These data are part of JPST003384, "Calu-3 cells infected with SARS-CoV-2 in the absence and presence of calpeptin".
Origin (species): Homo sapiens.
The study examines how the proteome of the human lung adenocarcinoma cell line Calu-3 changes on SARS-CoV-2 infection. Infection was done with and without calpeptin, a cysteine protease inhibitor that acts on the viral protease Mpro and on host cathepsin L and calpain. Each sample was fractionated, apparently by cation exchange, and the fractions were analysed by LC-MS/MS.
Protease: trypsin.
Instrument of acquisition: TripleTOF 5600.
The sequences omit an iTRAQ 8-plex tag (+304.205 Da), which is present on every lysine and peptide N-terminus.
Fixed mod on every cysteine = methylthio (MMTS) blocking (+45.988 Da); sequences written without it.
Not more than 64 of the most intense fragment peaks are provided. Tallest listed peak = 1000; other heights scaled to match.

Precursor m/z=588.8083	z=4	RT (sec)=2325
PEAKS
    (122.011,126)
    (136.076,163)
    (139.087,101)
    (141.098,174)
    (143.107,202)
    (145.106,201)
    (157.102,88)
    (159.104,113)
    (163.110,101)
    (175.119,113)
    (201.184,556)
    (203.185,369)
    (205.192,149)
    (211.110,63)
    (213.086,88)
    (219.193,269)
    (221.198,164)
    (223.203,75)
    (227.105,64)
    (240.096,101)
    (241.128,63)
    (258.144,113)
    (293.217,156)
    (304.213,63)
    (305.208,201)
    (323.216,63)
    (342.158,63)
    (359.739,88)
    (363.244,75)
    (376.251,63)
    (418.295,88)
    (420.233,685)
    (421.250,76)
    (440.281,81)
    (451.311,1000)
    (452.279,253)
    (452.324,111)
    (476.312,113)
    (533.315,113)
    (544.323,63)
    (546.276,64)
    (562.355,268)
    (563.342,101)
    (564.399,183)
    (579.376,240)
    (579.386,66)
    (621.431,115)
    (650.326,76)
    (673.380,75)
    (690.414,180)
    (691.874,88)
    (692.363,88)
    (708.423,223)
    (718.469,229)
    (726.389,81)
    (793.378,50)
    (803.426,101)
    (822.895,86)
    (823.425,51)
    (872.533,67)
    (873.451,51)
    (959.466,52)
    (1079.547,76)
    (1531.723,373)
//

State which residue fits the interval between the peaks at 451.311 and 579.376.
A difference of 128.065 is observed; it matches glutamine (Q), residue mass 128.059.

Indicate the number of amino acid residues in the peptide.
15 amino acid residues.

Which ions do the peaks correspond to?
{"305.208": "intact tag", "420.233": "b_1", "451.311": "y_1", "533.315": "b_2", "562.355": "a_3", "579.376": "y_2", "690.414": "y_3-H2O", "691.874": "b_10²⁺", "708.423": "y_3", "822.895": "b_12²⁺", "1531.723": "b_11"}

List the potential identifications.
DLGPDTRPPECIEQK
Match confidence: 99%

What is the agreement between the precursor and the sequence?
From the calculated m/z, 588.8091, an error of -1.4 ppm follows.

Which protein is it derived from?
Polypeptide N-acetylgalactosaminyltransferase 3 (GALNT3, Q14435), residues 163 to 177.

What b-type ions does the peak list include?
b1, b2, b10, b11 and b12.

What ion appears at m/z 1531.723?
m/z 1531.723 is identified as b_11, representing the first 11 residues (DLGPDTRPPEC), charge 1+.